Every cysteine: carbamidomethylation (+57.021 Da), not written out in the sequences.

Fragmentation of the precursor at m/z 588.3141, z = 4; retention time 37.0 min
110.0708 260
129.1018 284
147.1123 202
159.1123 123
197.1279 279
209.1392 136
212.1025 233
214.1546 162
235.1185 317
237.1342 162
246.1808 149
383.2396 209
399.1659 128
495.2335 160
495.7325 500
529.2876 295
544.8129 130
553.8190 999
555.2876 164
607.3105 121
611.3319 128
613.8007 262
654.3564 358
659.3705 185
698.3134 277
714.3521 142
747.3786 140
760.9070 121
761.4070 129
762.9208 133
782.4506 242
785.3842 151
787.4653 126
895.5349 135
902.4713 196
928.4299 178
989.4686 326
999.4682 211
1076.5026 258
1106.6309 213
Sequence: QLAPHPWDALDPNLKVGDHVK, very high, 99%
Chemical formula: C107H164N30O30
Backbone bonds with an ion: 11 of 20
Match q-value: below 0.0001
Precursor neutral mass: 2349.227 Da
Order not shown by the fragments: Q1-H5, P6-W7, D8-L10, P12-N13, G17-D18
Fragment matches: y10²⁺ = 553.82, y6 = 654.36, int. PH = 235.12, b5-H2O = 529.29, y1-H2O = 129.10, int. PWDALD = 698.31, b11-H2O²⁺ = 613.80, imm. H = 110.07, y7 = 782.45, int. PN = 212.10, y10 = 1106.63, b9-NH3 = 999.47, y3 = 383.24, y1 = 147.11, y16²⁺ = 902.47, b8-NH3 = 928.43, y5 = 555.29, int. HV = 237.13, a2 = 214.15, y2 = 246.18, int. HV-CO = 209.14, y8 = 895.53, y10-H2O²⁺ = 544.81, y14²⁺ iso1 = 761.41, y11²⁺ = 611.33, int. PWD = 399.17, y14²⁺ = 760.91

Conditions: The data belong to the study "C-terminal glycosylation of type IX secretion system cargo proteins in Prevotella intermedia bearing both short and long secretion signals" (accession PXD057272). The analysed material came from Prevotella intermedia ATCC 25611 = DSM 20706. Sample conditions: strain: ATCC 25611; medium: brain-heart infusion and tryptic soy broth with hemin, vitamin K and cysteine; time: 24 h growth. Proteolytic enzyme: trypsin. Analysis was carried out on Orbitrap Fusion Lumos.